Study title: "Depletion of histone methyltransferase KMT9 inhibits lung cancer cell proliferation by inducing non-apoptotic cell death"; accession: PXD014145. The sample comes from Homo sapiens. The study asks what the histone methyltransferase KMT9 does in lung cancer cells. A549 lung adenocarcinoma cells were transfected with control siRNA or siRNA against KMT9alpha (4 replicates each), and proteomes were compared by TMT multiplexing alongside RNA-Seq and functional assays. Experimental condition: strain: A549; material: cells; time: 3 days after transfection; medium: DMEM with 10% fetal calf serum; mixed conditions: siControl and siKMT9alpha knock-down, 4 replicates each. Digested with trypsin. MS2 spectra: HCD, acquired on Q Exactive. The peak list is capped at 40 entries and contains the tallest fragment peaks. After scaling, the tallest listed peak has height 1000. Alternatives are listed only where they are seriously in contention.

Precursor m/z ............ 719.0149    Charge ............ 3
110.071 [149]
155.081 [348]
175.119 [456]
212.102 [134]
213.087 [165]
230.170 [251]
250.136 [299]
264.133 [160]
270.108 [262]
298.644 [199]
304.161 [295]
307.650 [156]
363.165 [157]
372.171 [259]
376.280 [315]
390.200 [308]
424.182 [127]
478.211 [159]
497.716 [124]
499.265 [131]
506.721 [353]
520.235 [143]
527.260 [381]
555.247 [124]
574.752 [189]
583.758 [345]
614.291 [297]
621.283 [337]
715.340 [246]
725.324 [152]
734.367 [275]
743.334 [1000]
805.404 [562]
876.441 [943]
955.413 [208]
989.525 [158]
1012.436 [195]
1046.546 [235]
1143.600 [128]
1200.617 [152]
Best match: (tmt)-C(cam)HSEPDGPGIAALTSEER
Estimated probability: 0.99
Modifications: a TMT 6/10/11-plex tag on the N-terminus and carbamidomethylation on C1; Chemical formula: C86[13C]4H144N25[15N]O33S; Monoisotopic mass: 2154.0214 Da; Bond coverage: 15 of 17; Organism: Homo sapiens; Measured neutral mass: 2154.023 Da
Peak labels: b4 = 743.334; y8 = 876.441; y7 = 805.404; y1 = 175.119; b2 = 527.260; b7^2+ = 506.721; GP internal = 155.081; b9^2+ = 583.758; y5 = 621.283; b1 = 390.200; b3 = 614.291; y2 = 304.161; y6 = 734.367; PDG internal = 270.108; b4^2+ = 372.171; tag ion = 230.170; a4 = 715.340; y10 = 1046.546; b6 = 955.413; b3-H2O^2+ = 298.644; b7 = 1012.436; b9-H2O^2+ = 574.752; PD internal = 213.087; b2^2+ = 264.133; b6^2+ = 478.211; y9 = 989.525; b4-H2O^2+ = 363.165; b3^2+ = 307.650; b4-H2O = 725.324; y12 = 1200.617; H immonium = 110.071; y4 = 520.235; GPG internal = 212.102; a2 = 499.265; y11 = 1143.600; PDGPG internal = 424.182; b8^2+ = 555.247; b7-H2O^2+ = 497.716